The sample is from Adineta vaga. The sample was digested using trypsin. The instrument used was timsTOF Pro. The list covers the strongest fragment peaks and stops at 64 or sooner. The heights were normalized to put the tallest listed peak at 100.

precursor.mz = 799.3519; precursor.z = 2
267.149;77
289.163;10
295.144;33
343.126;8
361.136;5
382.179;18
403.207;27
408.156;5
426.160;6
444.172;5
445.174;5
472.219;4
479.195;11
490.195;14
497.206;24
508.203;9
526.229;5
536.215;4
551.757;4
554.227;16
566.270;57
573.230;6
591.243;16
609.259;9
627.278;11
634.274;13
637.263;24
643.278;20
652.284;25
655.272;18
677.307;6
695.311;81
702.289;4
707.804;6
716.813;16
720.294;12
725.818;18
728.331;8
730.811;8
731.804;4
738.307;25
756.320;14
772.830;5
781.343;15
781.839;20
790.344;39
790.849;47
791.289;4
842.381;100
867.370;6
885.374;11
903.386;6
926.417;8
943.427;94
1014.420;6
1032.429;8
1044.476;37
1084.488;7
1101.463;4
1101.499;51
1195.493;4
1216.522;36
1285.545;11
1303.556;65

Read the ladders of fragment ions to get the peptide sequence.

Precursor m/z 799.3519, charge 2+, neutral mass 1596.689 Da.

y series from the C-terminal end, starting value H2O + H+ (19.018):
y(n) 289.163: +270.145 = a gap that fits N + R (order open)
y(n) 403.207: +114.044 = N
y(n) 566.270: +163.063 = Y
y(n) 695.311: +129.041 = E
y(n) 842.381: +147.070 = F
y(n) 943.427: +101.046 = T
y(n) 1044.476: +101.049 = T
y(n) 1101.499: +57.023 = G
y(n) 1216.522: +115.023 = D
y(n) 1303.556: +87.034 = S
What is left from the last y ion to MH+: 294.14 = tentatively F + F

b ladder, read from the N-terminal end, beginning with a proton (1.007):
b2 295.144: +294.137 = tentatively F + F
b3 382.179: +87.035 = S
b4 497.206: +115.027 = D
b5 554.227: +57.021 = G
b6 655.272: +101.045 = T
b7 756.320: +101.048 = T
b8 903.386: +147.066 = F
b9 1032.429: +129.043 = E
b10 1195.493: +163.064 = Y

So far the sequence reads [gap 294.137]SDGTTFEYN[gap 270.145], with masses in place of the unread parts.

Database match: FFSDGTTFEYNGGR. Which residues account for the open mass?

- FF: calculated 294.137, observed 294.137
- GGR: calculated 270.144, observed 270.145
Its calculated mass is 1596.684 Da, and the precursor gives 1596.689.

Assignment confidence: 99%
Assignments:
842.381	y7
943.427	y8
695.311	y6
267.149	a2
1303.556	y12
566.270	y5
1101.499	y10
790.849	parent-H2O++ M+1
790.344	parent-H2O++
1044.476	y9
1216.522	y11
295.144	b2
403.207	y4
738.307	b7-H2O
652.284	y12++
637.263	b6-H2O
497.206	b4
643.278	y12-H2O++
382.179	b3
725.818	y13++
655.272	b6
716.813	y13-H2O++
554.227	b5
756.320	b7
885.374	b8-H2O
479.195	b4-H2O
627.278	a6
1285.545	y12-H2O
289.163	y3
728.331	a7
1032.429	b9
1014.420	b9-H2O
677.307	y6-H2O
903.386	b8
526.229	a5
361.136	SDGT internal
472.219	y8++
536.215	b5-H2O
1195.493	b10